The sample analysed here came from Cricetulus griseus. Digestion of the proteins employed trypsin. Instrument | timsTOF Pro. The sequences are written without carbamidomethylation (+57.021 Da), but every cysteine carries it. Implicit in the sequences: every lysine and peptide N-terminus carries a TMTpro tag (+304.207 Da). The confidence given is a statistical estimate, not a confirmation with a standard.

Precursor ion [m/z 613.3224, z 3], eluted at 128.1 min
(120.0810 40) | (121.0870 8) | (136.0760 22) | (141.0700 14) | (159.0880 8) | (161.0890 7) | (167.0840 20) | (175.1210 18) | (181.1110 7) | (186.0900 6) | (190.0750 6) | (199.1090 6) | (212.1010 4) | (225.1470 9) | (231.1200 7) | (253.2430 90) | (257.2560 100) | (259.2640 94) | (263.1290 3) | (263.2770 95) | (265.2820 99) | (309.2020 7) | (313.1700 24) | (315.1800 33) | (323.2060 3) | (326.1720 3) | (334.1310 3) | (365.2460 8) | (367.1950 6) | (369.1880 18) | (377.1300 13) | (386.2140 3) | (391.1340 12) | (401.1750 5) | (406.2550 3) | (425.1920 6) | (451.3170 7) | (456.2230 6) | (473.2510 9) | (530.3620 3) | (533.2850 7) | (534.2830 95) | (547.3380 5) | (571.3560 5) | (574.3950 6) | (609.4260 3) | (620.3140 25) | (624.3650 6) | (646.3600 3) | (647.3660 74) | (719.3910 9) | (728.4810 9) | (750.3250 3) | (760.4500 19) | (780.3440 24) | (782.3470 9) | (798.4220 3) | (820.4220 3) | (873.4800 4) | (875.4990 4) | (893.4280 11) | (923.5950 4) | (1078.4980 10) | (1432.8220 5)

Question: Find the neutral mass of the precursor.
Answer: M = (m/z − 1.00728) × 3 = 1836.945 Da.

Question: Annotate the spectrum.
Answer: 534.2830 b3 | 647.3660 b4 | 120.0810 imm(F) | 620.3140 y5 | 780.3440 y6 | 760.4500 b5 | 175.1210 y1 | 369.1880 y3-NH3 | 893.4280 y7 | 1078.4980 y9 | 456.2230 y4-NH3 | 386.2140 y3

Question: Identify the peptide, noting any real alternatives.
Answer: GGDIINALCFSPNR (confidence 99%)

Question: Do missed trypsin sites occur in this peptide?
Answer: No missed cleavages.

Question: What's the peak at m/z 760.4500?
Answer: m/z 760.4500 corresponds to b5, i.e. the first 5 residues (GGDII), charge 1+.

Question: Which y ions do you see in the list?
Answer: y1, y3, y5, y6, y7 and y9.